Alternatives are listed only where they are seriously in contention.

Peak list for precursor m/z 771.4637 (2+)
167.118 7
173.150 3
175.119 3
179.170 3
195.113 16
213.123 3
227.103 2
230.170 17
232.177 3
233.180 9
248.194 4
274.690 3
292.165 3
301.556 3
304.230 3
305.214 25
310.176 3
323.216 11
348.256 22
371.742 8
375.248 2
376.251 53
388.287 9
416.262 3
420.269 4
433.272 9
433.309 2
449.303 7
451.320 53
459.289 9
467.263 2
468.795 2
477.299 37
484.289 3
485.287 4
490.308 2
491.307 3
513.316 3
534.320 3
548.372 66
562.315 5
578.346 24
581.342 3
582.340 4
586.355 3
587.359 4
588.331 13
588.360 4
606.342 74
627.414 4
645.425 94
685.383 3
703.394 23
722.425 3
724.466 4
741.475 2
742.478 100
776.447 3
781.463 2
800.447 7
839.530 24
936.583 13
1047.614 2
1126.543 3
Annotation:
742.478,y4
645.425,y3
606.342,b3
548.372,y2
451.320,y1
376.251,b1
477.299,b2
305.214,intact tag
839.530,y5
578.346,a3
703.394,b4
348.256,a1
195.113,int PP
936.583,y6
588.331,b3-H2O
459.289,b2-H2O
371.742,y4++
449.303,a2
800.447,b5
167.118,int PP-CO
420.269,y5++
627.414,y3-H2O
724.466,y4-H2O
685.383,b4-H2O
292.165,int PPP
468.795,y6++
227.103,int EP
433.309,y1-H2O
1047.614,y7-H2O
Peptide call: (tmtpro)-ATEPPPPPK(tmtpro)
Confidence: near certain, 99%
Next best: none close
Molecular formula: C59[13C]14H118N12[15N]4O19
Mass error: +1.2 ppm
Intensity explained: 83%
Bonds covered: 8 of 8
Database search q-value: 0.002

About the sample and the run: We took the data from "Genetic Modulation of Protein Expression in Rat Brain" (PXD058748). Taxonomy: Rattus norvegicus. The sample: material: whole brain. Proteolysis was carried out with trypsin. Instrument: Orbitrap Fusion; fragmentation: HCD.